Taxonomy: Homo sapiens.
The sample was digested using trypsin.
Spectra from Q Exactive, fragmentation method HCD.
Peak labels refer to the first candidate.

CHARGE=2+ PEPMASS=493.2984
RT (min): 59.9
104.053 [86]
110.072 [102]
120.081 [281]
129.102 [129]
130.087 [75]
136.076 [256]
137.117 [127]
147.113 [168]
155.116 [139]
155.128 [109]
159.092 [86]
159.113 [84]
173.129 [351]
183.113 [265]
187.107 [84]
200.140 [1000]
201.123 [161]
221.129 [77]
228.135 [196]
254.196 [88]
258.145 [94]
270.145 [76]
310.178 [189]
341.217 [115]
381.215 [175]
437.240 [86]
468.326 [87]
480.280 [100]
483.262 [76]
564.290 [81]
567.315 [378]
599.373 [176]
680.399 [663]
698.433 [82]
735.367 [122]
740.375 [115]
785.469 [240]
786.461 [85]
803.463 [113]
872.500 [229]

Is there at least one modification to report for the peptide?
Yes. Modification(s): a heavy SILAC label on K9.

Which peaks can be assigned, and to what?
155.128 y1 +K[Label:13C(6)15N(2)], 254.196 y2 +V, 468.326 y4 +TI, 599.373 y5 +M, 698.433 y6 +V, 785.469 y7 +S, 872.500 y8 +S, 201.123 b2 +LS, 137.117 y1-H2O, 183.113 b2-H2O, 270.145 b3-H2O, 173.129 a2, 104.053 immonium M

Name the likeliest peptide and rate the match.
LSSVMTIVK[Label:13C(6)15N(2)] 0.99

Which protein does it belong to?
rRNA methyltransferase 3, mitochondrial (MRM3, Q9HC36), residues 104 to 112.